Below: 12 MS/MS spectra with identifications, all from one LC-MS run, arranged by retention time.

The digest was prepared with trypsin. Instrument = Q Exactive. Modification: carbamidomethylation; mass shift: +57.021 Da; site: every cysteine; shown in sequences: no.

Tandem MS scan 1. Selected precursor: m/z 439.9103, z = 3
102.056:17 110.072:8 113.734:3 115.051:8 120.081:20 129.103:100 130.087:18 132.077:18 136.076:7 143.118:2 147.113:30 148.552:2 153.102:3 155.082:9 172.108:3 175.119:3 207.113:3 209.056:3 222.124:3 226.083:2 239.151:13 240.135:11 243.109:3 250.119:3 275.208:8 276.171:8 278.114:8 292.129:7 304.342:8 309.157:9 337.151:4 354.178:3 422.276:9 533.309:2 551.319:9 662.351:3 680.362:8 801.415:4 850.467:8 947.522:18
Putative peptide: NQKPGLEEFKK
Confidence: near certain
Other possibilities: none in contention
Bonds covered: 8 of 10
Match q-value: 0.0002
Assigned peaks:
imm(E)	102.056
imm(F)	120.081
y1-H2O	129.103
y1-NH3	130.087
y1	147.113
b2-NH3	226.083
b2	243.109
y2	275.208
b3-NH3	354.178
y3	422.276
y4-H2O	533.309
y4	551.319
y5-H2O	662.351
y5	680.362
y7	850.467
y8	947.522

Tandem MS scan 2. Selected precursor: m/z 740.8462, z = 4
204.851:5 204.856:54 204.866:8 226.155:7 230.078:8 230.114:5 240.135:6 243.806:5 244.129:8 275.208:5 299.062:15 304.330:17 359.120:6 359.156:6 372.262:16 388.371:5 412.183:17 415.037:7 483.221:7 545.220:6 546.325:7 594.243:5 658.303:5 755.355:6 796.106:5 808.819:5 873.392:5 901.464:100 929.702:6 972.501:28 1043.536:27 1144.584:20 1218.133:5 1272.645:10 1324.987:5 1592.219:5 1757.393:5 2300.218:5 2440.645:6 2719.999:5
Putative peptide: IKDDGETNANDEASVEGATAAPEESSPKK
Confidence: very likely
Other possibilities: none in contention
Bonds covered: 10 of 28
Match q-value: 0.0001
Assigned peaks:
int. PK	226.155
int. ND	230.078
int. GAT	230.114
int. AAP	240.135
int. KD	244.129
y2	275.208
int. NDE	359.120
int. KDD	359.156
y3	372.262
y5	546.325
b6	658.303
b8	873.392
y8	901.464
y9	972.501
y10	1043.536
y11	1144.584
y13	1272.645

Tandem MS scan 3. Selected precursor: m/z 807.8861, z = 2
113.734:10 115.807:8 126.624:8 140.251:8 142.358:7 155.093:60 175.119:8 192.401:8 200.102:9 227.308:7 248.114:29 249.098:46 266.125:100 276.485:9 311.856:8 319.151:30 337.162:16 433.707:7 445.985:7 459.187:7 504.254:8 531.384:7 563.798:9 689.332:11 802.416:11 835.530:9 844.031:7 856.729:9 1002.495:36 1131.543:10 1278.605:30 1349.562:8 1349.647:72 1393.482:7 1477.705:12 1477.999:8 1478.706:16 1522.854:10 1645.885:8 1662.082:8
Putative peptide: HQAFEAELNANQSR
Confidence: near certain
Other possibilities: none in contention
Bonds covered: 9 of 13
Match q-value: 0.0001
Assigned peaks:
y1	175.119
int. QA	200.102
b2-H2O	248.114
b2-NH3	249.098
b2	266.125
b3-H2O	319.151
b3	337.162
y4	504.254
y6	689.332
y7	802.416
y9	1002.495
y10	1131.543
y11	1278.605
y12	1349.647
y13	1477.705
y13 isotope	1478.706

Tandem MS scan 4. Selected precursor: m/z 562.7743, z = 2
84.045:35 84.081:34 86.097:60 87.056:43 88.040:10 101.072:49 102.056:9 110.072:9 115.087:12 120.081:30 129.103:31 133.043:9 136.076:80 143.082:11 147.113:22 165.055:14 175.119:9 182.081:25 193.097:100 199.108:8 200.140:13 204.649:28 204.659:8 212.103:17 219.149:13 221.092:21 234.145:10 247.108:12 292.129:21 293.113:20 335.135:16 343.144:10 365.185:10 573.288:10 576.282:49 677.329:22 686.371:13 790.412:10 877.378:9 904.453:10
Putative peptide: GYNLTPNMSK
Confidence: near certain
Other possibilities: none in contention
Bonds covered: 7 of 9
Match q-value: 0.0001
Assigned peaks:
imm(K-NH3)	84.081
imm(L/I)	86.097
imm(N)	87.056
y1-H2O	129.103
imm(Y)	136.076
y1	147.113
a2	193.097
int. TP	199.108
int. PN	212.103
b2	221.092
y2	234.145
b3	335.135
int. PNM	343.144
y3	365.185
y5	576.282
y6	677.329
y7	790.412
y8	904.453

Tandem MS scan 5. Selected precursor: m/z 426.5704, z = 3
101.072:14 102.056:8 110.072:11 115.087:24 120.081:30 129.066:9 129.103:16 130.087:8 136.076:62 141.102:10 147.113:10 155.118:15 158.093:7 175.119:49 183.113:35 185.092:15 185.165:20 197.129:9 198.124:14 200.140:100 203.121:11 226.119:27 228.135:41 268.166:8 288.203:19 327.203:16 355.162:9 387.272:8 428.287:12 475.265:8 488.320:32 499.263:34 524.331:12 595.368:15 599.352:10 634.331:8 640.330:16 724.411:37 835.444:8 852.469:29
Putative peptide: VRENYQSLLR
Confidence: very likely
Other possibilities: none in contention
Bonds covered: 4 of 9
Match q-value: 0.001
Assigned peaks:
imm(Q)	101.072
imm(E)	102.056
imm(Y)	136.076
y1-NH3	158.093
y1	175.119
y2	288.203
y4	488.320
b4	499.263
y5-NH3	599.352
Probably co-isolated: NLVPQEAHVLR (3+), giving b2 228.135, b3 327.203, y3 387.272, y4 524.331, y5 595.368, y6 724.411, y7 852.469

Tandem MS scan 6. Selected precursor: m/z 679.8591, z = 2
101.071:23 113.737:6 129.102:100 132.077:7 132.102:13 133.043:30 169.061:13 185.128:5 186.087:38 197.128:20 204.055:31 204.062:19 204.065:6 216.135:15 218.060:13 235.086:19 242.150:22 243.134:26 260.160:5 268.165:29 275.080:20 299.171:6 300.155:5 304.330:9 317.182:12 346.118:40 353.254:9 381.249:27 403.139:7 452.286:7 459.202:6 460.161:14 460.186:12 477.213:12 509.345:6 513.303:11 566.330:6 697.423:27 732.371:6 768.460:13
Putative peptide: TSKPVAIANCGQL
Confidence: near certain
Other possibilities: none in contention
Bonds covered: 7 of 12
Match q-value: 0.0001
Assigned peaks:
imm(Q)	101.071
y1	132.102
imm(C(cam))	133.043
y2-H2O	242.150
y2-NH3	243.134
y2	260.160
int. PVA	268.165
b3-H2O	299.171
b3-NH3	300.155
b3	317.182
int. ANC	346.118
int. PVAI	381.249
int. ANCG	403.139
int. PVAIA	452.286
y4-H2O	459.202
int. NCGQ	460.161
y4-NH3	460.186
y4	477.213
b5	513.303
b6-H2O	566.330
b7	697.423
b8	768.460

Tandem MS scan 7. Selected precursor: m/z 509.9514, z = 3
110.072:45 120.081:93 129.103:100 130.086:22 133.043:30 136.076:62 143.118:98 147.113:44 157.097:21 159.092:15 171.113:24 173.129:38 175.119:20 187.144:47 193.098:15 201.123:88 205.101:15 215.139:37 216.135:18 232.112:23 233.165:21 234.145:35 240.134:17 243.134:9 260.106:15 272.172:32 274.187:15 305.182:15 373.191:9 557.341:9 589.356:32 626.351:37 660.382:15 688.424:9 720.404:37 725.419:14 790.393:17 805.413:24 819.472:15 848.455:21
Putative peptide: KPDLTAVNELNVSK
Confidence: very likely
Other possibilities: none in contention
Bonds covered: 4 of 13
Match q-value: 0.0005
Assigned peaks:
y1-H2O	129.103
y1-NH3	130.086
y1	147.113
y2-H2O	216.135
y2	234.145
b6	626.351
b7	725.419

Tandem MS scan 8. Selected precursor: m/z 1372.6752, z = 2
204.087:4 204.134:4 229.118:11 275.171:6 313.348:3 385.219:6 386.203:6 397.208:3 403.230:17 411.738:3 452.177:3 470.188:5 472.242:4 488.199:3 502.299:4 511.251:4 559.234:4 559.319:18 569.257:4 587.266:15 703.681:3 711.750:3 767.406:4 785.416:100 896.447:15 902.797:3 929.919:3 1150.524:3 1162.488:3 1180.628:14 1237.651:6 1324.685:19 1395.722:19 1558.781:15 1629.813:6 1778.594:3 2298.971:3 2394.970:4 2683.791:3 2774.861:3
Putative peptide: VEVGSDLDATQAYASGPGLQPEGVQAGK
Confidence: near certain
Other possibilities: none in contention
Bonds covered: 15 of 27
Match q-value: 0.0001
Assigned peaks:
y2	204.134
b2	229.118
y3	275.171
y4-H2O	385.219
y4-NH3	386.203
y4	403.230
b5	472.242
y5	502.299
int. PEGVQ	511.251
y6	559.319
b6-H2O	569.257
b6	587.266
y8-H2O	767.406
y8	785.416
y9-NH3	896.447
y12	1180.628
y13	1237.651
y14	1324.685
y15	1395.722
y16	1558.781
y17	1629.813

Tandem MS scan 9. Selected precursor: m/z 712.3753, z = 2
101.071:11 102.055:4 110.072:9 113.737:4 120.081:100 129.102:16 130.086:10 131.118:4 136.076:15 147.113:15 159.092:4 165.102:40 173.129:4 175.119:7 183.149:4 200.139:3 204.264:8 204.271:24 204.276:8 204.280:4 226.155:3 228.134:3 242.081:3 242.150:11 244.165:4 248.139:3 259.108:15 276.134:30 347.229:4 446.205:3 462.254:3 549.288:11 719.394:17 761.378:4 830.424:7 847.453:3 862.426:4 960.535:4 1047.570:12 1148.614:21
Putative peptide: FQTSLQGISDSIK
Confidence: near certain
Other possibilities: none in contention
Bonds covered: 9 of 12
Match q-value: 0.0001
Assigned peaks:
imm(Q)	101.071
imm(F)	120.081
y1-H2O	129.102
y1-NH3	130.086
y1	147.113
int. LQ	242.150
a2	248.139
b2-NH3	259.108
b2	276.134
y3	347.229
b4-H2O	446.205
y4	462.254
y5	549.288
y7	719.394
y8-NH3	830.424
y8	847.453
y9	960.535
y10	1047.570
y11	1148.614

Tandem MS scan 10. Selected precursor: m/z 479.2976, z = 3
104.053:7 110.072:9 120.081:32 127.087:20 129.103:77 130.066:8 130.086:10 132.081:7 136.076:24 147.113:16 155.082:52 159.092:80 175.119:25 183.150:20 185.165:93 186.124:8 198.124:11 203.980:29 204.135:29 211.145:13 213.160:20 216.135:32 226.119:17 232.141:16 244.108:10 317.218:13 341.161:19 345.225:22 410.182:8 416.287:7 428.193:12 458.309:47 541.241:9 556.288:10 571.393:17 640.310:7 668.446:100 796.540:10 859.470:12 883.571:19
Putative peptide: LVPGWSKPIIIGR
Confidence: near certain
Other possibilities: none in contention
Bonds covered: 9 of 12
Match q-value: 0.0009
Assigned peaks:
int. PG-CO	127.087
int. PG	155.082
imm(W)	159.092
y1	175.119
int. PI-CO	183.150
a2	185.165
int. SK-H2O	198.124
int. PI	211.145
b2	213.160
int. SK	216.135
y2	232.141
int. GW	244.108
int. PGW	341.161
y3	345.225
int. PGWS	428.193
y4	458.309
int. PGWSK	556.288
y5	571.393
y6	668.446
y7	796.540
y8	883.571

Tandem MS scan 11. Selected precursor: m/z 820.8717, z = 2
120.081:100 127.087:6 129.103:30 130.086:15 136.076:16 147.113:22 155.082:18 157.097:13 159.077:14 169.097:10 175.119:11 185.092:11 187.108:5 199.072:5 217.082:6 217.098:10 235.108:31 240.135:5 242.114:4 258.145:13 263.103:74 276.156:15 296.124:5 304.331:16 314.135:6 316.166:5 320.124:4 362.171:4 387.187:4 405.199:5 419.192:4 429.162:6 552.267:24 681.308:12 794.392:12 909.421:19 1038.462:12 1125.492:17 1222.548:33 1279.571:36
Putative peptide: FDVGPSEDLEFEEK
Confidence: near certain
Other possibilities: none in contention
Bonds covered: 12 of 13
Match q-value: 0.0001
Assigned peaks:
imm(F)	120.081
int. GP-CO	127.087
y1-H2O	129.103
y1-NH3	130.086
y1	147.113
int. GP	155.082
int. VG	157.097
int. PS	185.092
int. SE-H2O	199.072
int. SE	217.082
a2	235.108
int. GPS	242.114
y2-H2O	258.145
b2	263.103
y2	276.156
int. PSE-H2O	296.124
int. PSE	314.135
b3	362.171
y3-H2O	387.187
y3	405.199
b4	419.192
int. PSED	429.162
y4	552.267
y5	681.308
y6	794.392
y7	909.421
y8	1038.462
y9	1125.492
y10	1222.548
y11	1279.571

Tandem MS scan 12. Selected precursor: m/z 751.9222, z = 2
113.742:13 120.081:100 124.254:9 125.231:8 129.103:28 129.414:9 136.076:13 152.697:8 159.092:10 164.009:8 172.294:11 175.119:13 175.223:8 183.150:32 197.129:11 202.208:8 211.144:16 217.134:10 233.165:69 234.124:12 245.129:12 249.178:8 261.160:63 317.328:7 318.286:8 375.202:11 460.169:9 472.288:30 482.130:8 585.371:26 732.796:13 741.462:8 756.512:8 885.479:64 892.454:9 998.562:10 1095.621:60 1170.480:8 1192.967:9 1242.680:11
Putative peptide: LFFPLGQDLPISR
Confidence: near certain
Other possibilities: none in contention
Bonds covered: 7 of 12
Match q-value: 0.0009
Assigned peaks:
imm(F)	120.081
y1	175.119
int. PL-CO	183.150
int. PL	211.144
int. FP-CO	217.134
a2	233.165
int. FP	245.129
b2	261.160
y4	472.288
y5	585.371
y8	885.479
y9	998.562
y10	1095.621
y11	1242.680